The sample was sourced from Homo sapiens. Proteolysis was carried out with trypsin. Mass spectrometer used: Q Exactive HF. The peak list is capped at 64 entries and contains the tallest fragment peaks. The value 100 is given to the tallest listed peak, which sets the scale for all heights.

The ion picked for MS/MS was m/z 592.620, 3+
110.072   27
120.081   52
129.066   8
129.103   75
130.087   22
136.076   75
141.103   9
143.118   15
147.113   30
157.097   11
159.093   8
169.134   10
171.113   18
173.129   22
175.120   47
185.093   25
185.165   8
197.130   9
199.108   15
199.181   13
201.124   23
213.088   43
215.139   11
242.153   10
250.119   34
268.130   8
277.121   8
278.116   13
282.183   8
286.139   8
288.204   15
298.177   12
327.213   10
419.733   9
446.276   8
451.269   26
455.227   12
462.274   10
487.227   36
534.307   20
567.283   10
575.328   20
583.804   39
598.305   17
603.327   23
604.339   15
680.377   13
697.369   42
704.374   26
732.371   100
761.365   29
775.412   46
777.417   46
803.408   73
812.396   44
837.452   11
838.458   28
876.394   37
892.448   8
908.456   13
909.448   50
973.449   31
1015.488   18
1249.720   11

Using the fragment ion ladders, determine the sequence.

The precursor at m/z 592.620 with charge 3+ has a neutral mass of 1774.838 Da.

y ladder, starting at 19.018 for water plus a proton, read from the C-terminus:
y1 175.120: +156.102 = R
y2 288.204: +113.084 = L/I
y3 451.269: +163.065 = Y
y4 598.305: +147.036 = M(+15.99)
y5 761.365: +163.060 = Y
y6 876.394: +115.029 = D
y7 973.449: +97.055 = P
How far from the last y ion to MH+? 802.40 = a gap, left open

From the N-terminus, the b series, with one proton (1.007) as its origin:
b2 171.113: +170.106 = a gap, perhaps A + V, or G + L/I
b3 327.213: +156.100 = R
b5 603.327: +276.114 = a gap, perhaps E + F
b6 732.371: +129.044 = E
b7 803.408: +71.037 = A
b9 1015.488: +212.080 = a gap, perhaps D + P

Result: <gap 170.106>R<gap 276.114>EAPDYM(+15.99)YLR, incomplete where a mass is shown. Read L as L or I.

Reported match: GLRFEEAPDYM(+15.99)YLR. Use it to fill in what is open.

Gap 170.106 -> GL (170.106)
Gap 276.114 -> FE (276.111)
The whole peptide comes to 1774.835 Da, against 1774.838 measured.

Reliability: 99%
Annotated peaks: 120.081 [F immonium], 136.076 [Y immonium], 143.118 [a2], 171.113 [b2], 175.120 [y1], 288.204 [y2], 327.213 [b3], 451.269 [y3], 455.227 [y7-CH4SO(2+)], 487.227 [y7(2+)], 534.307 [y4-CH4SO], 575.328 [a5], 598.305 [y4], 603.327 [b5], 697.369 [y5-CH4SO], 704.374 [a6], 732.371 [b6], 761.365 [y5], 775.412 [a7], 803.408 [b7], 812.396 [y6-CH4SO], 876.394 [y6], 909.448 [y7-CH4SO], 973.449 [y7], 1015.488 [b9]